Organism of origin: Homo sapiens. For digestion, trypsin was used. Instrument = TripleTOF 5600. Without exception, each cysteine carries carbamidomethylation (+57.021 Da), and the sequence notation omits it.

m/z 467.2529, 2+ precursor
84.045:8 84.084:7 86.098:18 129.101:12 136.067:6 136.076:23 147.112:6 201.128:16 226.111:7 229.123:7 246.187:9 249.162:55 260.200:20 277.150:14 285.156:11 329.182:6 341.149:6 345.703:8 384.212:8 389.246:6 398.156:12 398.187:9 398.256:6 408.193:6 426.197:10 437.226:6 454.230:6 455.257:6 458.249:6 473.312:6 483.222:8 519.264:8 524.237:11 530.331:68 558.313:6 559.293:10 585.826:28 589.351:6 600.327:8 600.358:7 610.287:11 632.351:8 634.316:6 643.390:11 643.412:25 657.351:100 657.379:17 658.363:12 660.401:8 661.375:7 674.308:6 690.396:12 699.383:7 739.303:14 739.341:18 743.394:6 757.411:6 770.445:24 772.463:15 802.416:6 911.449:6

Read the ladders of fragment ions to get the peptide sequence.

With m/z 467.2529 and charge 2+, the precursor has a neutral mass of 932.491 Da.

y ladder (C-terminus first), start = water + proton (19.018):
y1 147.112: +128.094 = K
y2 260.200: +113.088 = L/I
y ion 600.327: +340.127 = a stretch that the mass alone does not identify
y ion 657.351: +57.024 = G
y ion 770.445: +113.094 = L/I
The gap from the last y ion to the whole peptide (MH+) is 163.05, which corresponds to Y

We read the b series from the N-terminus, starting from a proton (1.007):
b2 277.150: +276.143 = perhaps L/I + Y (order unknown)
b ion 559.293: +282.143 = a stretch that the mass alone does not identify
b ion 674.308: +115.015 = D
Last b -> MH+ - H2O (whole peptide): 241.18 = perhaps K + L/I (order unknown)

Between the cleavages of b 559.293 and y 600.327, by the precursor mass: 225.11 = perhaps P + Q (order unknown)

These singly charged ions give only part of the sequence: YLG<gap 225.11>DLK. Read L as L or I.

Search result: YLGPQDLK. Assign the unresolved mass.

Gap 225.11 -> PQ (225.111)
Total: 932.497 Da calculated, 932.491 Da from the precursor.

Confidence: very high, 99%
Ion assignments: Q-NH3 immonium at 84.045; L/I immonium at 86.098; y1-H2O+ at 129.101; Y immonium at 136.076; y1+ at 147.112; a2+ at 249.162; y2+ at 260.200; b2+ at 277.150; y6++ at 329.182; int. PQDL at 454.230; precursor-H2O++ at 458.249; b5+ at 559.293; y5+ at 600.327; y6+ at 657.351; b6+ at 674.308; y7+ at 770.445